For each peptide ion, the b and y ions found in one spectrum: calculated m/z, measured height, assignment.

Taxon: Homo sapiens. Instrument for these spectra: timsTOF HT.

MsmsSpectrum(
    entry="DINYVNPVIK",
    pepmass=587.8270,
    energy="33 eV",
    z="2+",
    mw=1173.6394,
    mzs=[229.12,260.20,343.16,359.27,456.32,506.22,570.36,605.29,669.43,719.34,816.39,832.49,915.46,946.54,1028.54],
    intensities=[0.116,0.069,0.181,0.335,0.468,0.216,0.488,0.032,1.000,0.053,0.035,0.305,0.034,0.401,0.037],
    annotation=["b2","y2","b3","y3","y4","b4","y5","b5","y6","b6","b7","y7","b8","y8","b9"]
)

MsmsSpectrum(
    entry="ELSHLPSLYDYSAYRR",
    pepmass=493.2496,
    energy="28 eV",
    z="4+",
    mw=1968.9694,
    mzs=[283.16,326.68,408.21,439.24,465.73,467.22,547.26,580.31,603.80,647.31,652.35,695.84,764.39,930.44,1093.51],
    intensities=[0.454,0.790,1.000,0.504,0.664,0.504,0.605,0.983,0.580,0.496,0.454,0.445,0.370,0.504,0.386],
    annotation=["y4^2","y5^2","y6^2","b8^2","y7^2","b4","y8^2","b5","y9^2","y10^2","y5","y11^2","b7","y7","y8"]
)

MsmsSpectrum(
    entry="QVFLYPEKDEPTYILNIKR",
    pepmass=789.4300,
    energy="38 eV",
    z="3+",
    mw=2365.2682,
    mzs=[228.13,303.21,322.22,375.20,416.30,460.29,488.29,510.81,530.34,559.34,623.86,625.31,643.42,651.35,673.83,681.37,724.36,745.42,756.51,809.94,858.47,877.45,919.57,940.00,996.54,1020.62,1070.08,1117.67,1119.61,1120.57,1246.72,1249.61,1361.74],
    intensities=[0.092,0.124,0.126,0.211,0.103,0.126,0.122,0.152,0.241,0.321,0.230,0.080,0.376,0.064,0.119,0.174,0.060,0.087,0.305,0.183,1.000,0.122,0.069,0.484,0.206,0.098,0.394,0.289,0.122,0.119,0.246,0.055,0.140],
    annotation=["b2","y2","y5^2","b3","y3","y7^2","b4","y8^2","y4","y9^2","y10^2","b10^2","y5","b5","b11^2","y11^2","b12^2","y12^2","y6","y13^2","y14^2","b7","y7","y15^2","y16^2","y8","y17^2","y9","y18^2","b9","y10","b10","y11"]
)

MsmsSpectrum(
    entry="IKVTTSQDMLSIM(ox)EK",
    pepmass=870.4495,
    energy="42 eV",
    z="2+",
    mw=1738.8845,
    mzs=[242.19,341.25,423.19,442.30,536.27,543.35,623.31,630.38,736.39,758.44,867.43,873.47,982.46,1004.51,1110.52,1117.59,1197.55,1204.62,1298.60,1317.71,1399.64,1498.71],
    intensities=[0.685,0.631,0.333,0.333,1.000,0.414,0.496,0.396,0.595,0.676,0.261,0.541,0.279,0.703,0.432,0.423,0.559,0.225,0.351,0.360,0.432,0.504],
    annotation=["b2","b3","y3","b4","y4","b5","y5","b6","y6","b7","y7","b8","y8","b9","y9","b10","y10","b11","y11","b12","y12","y13"]
)

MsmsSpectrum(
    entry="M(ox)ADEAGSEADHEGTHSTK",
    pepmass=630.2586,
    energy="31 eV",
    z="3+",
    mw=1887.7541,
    mzs=[219.08,248.16,287.15,334.11,335.19,380.19,448.71,463.15,472.25,506.23,534.19,541.75,565.71,573.30,591.21,606.27,630.23,630.32,649.78,658.74,678.24,678.29,709.26,713.81,759.36,777.79,778.33,807.28,821.31,835.85,871.37,871.83,878.32,896.42,993.35,1011.45,1082.49,1211.53,1259.45,1298.56,1316.47,1355.58,1426.62],
    intensities=[0.056,0.030,0.060,0.357,0.145,0.037,0.193,0.218,0.111,0.195,0.152,0.107,0.062,0.031,0.055,0.150,0.035,0.281,0.262,0.069,0.027,1.000,0.056,0.459,0.193,0.083,0.614,0.094,0.076,0.824,0.335,0.087,0.051,0.213,0.066,0.129,0.145,0.043,0.050,0.036,0.031,0.023,0.031],
    annotation=["b2","y2","y5^2","b3","y3","y7^2","y8^2","b4","y4","y9^2","b5","y10^2","b11^2","y5","b6","y11^2","b12^2","y6","y12^2","b13^2","b7","y13^2","b14^2","y14^2","y7","b15^2","y15^2","b8","b16^2","y16^2","y17^2","b17^2","b9","y8","b10","y9","y10","y11","b12","y12","b13","y13","y14"]
)

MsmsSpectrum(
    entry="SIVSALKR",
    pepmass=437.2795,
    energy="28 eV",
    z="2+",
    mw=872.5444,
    mzs=[387.22,416.30,487.34,574.37,673.44],
    intensities=[0.377,0.303,0.312,0.631,1.000],
    annotation=["b4","y3","y4","y5","y6"]
)